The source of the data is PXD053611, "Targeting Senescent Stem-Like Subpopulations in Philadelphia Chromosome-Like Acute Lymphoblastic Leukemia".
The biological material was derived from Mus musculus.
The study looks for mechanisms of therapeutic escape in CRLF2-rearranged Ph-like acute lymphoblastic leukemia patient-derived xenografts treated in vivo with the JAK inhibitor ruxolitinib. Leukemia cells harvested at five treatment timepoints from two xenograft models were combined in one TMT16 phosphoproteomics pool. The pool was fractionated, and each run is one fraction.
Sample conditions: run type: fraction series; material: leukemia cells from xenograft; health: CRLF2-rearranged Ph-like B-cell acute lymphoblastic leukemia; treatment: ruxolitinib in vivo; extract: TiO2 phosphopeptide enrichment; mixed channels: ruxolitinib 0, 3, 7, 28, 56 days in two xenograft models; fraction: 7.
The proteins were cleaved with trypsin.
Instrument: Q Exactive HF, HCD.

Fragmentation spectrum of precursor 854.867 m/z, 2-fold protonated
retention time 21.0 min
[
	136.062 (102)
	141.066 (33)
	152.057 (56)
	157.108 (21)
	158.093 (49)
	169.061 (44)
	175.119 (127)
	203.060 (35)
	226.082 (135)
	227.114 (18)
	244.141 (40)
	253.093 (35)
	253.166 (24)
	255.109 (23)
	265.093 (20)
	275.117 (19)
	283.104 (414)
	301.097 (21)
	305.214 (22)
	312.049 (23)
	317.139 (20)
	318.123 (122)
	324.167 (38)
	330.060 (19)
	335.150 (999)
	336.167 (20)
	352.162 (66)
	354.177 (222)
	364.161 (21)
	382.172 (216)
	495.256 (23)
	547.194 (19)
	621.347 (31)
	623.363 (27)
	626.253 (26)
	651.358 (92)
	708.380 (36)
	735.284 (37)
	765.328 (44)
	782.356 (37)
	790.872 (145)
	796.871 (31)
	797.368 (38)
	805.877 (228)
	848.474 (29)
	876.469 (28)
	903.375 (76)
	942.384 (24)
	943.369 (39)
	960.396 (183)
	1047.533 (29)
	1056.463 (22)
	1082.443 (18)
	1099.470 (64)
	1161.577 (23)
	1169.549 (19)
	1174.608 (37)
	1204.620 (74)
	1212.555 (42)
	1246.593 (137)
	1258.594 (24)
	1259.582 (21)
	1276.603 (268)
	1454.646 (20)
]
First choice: [+42.0106]-S[+79.9663]GGGVIRGPAGNNDC[+57.0215]R
Confidence in the match: secure
Calculated monoisotopic mass: 1707.7148 Da; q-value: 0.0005; Source protein: Serine/arginine-rich splicing factor 1 (Srsf1, Q6PDM2); Location: 2-17; Organism: Mus musculus
Ions assigned: 157.108 is y1-H2O, 158.093 is y1-NH3, 169.061 is b2-H3PO4, 175.119 is y1, 226.082 is b3-H3PO4, 283.104 is b4-H3PO4, 317.139 is y2-H2O, 318.123 is y2-NH3, 335.150 is y2, 382.172 is b5-H3PO4, 495.256 is b6-H3PO4, 547.194 is y4-NH3, 651.358 is b7-H3PO4, 708.380 is b8-H3PO4, 735.284 is y6, 805.877 is parent-H3PO4++, 876.469 is b10-H3PO4, 903.375 is y8, 942.384 is y9-H2O, 943.369 is y9-NH3, 960.396 is y9, 1047.533 is b12-H3PO4, 1099.470 is y10-NH3, 1161.577 is b13-H3PO4, 1212.555 is y11-NH3, 1276.603 is b14-H3PO4